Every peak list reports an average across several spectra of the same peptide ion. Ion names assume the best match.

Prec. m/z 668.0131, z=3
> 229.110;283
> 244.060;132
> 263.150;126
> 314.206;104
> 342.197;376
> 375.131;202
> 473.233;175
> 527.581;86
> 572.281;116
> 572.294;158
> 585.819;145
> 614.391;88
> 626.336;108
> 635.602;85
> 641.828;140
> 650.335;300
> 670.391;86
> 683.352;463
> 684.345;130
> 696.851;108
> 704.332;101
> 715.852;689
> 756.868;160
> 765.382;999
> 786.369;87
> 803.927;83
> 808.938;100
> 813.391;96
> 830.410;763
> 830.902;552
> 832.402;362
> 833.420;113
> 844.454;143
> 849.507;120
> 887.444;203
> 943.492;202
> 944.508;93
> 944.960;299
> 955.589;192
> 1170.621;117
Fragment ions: 765.38 [y13++]; 830.41 [y7+]; 715.85 [y12++]; 830.90 [y14++]; 683.35 [y6+]; 342.20 [b3+]; 832.40 [b7+]; 650.34 [y11++]; 944.96 [y16++]; 229.11 [b2+]; 887.44 [y15++]; 375.13 [int(MEN)]; 943.49 [y8+]; 473.23 [b4+]; 756.87 [y13-NH3++]; 572.29 [b5+]; 585.82 [y10++]; 641.83 [y11-NH3++]; 684.35 [y6+ iso1]; 1170.62 [y10+]; 626.34 [y5+]; 314.21 [a3+]; 813.39 [y7-NH3+]; 944.51 [y8+ iso1]
Ranked matches:
1. IDLMVMENLLFGHNISR, probability 0.99
Elemental formula: C88H144N24O25S2
Calculated mass: 2001.0176 Da
Share of listed intensity explained: 80%
Bond coverage: 11 of 16
Order taken from the database: N8-L9, H13-R17

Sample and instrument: This sample is of Zea mays origin. Dissociation method: CID.